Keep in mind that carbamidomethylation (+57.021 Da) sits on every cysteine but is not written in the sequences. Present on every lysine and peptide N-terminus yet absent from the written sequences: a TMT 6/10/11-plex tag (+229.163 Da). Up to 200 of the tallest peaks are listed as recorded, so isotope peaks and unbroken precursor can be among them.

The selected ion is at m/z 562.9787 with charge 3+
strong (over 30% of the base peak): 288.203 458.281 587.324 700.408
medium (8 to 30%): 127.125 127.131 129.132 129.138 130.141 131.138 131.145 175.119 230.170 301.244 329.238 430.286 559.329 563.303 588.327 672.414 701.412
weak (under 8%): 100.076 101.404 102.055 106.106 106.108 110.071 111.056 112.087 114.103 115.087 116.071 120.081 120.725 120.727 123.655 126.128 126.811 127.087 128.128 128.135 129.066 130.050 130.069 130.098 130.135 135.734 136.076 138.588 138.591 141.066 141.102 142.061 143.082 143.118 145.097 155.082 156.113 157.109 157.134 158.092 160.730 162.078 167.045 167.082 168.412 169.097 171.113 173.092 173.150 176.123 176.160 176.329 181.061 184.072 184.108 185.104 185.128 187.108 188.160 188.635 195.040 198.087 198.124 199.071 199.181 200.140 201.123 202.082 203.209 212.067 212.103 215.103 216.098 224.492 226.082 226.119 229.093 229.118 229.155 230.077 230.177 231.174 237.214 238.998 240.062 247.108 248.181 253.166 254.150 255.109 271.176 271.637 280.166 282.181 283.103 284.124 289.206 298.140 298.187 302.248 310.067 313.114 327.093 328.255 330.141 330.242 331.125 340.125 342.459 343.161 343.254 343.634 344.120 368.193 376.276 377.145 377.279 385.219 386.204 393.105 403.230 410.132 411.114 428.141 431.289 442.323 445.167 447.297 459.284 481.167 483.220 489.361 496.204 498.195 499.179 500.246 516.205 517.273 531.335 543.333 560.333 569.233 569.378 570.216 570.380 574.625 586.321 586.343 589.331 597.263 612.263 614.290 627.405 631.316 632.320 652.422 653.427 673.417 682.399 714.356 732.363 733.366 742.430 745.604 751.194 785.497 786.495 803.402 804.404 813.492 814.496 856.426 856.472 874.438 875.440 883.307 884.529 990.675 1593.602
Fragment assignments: 175.119 y_1 +R, 288.203 y_2 +I, 403.230 y_3 +D, 517.273 y_4 +N, 631.316 y_5 +N, 732.363 y_6 +T, 803.402 y_7 +A, 874.438 y_8 +A, 329.238 b_1 +V, 458.281 b_2 +E, 587.324 b_3 +E, 700.408 b_4 +I, 813.492 b_5 +I, 884.529 b_6 +A, 157.109 y_1-H2O, 158.092 y_1-NH3, 271.176 y_2-NH3, 385.219 y_3-H2O, 386.204 y_3-NH3, 500.246 y_4-NH3, 614.290 y_5-NH3, 714.356 y_6-H2O, 856.426 y_8-H2O, 682.399 b_4-H2O, 301.244 a_1, 430.286 a_2, 559.329 a_3, 672.414 a_4, 785.497 a_5, 115.087 int(AA-CO), 143.082 int(AA), 145.097 int(AT-CO), 155.082 int(AT-H2O), 157.134 int(IA-CO), 173.092 int(AT), 185.128 int(IA), 198.087 int(TN-H2O), 201.123 int(DI-CO), 202.082 int(ND-CO), 216.098 int(TN), 229.093 int(NN), 229.118 int(DI), 230.077 int(ND), 330.141 int(TNN), 343.161 int(NDI), 344.120 int(NND), 445.167 int(TNND), 102.055 imm. E, 112.087 imm. R-NH3, 230.170 intact tag, 126.128 reporter ion, 127.125 reporter ion, 127.131 reporter ion, 128.128 reporter ion, 128.135 reporter ion, 129.132 reporter ion, 129.138 reporter ion, 130.135 reporter ion, 130.141 reporter ion, 131.138 reporter ion, 131.145 reporter ion, 176.123 y_1 isotope, 231.174 intact tag isotope, 289.206 y_2 isotope, 302.248 a_1 isotope, 330.242 b_1 isotope, 431.289 a_2 isotope, 459.284 b_2 isotope, 560.333 a_3 isotope, 588.327 b_3 isotope, 589.331 b_3 2nd isotope, 632.320 y_5 isotope, 673.417 a_4 isotope, 701.412 b_4 isotope, 733.366 y_6 isotope, 786.495 a_5 isotope, 804.404 y_7 isotope, 814.496 b_5 isotope, 875.440 y_8 isotope
Top candidate: VEEIIAATNNDIR
Posterior probability: 0.99
Molecular formula: C69[13C]4H124N19[15N]O25
Calculated mass: 1685.9151 Da
Backbone bonds with an ion: 12 of 12
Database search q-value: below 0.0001
Species: Drosophila melanogaster
Residues whose order the peaks leave open: none

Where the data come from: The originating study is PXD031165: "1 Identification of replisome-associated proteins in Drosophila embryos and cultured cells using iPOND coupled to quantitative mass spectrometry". Source organism: Drosophila melanogaster. The sample: material: whole embryos; time: 3-5 h after egg laying (post-MZT); extract: iPOND streptavidin pull-down of EdU-labelled nascent chromatin; multiplexed conditions: EdU pulse and thymidine chase replicates. The enzyme used for digestion was trypsin. Frag. method: HCD.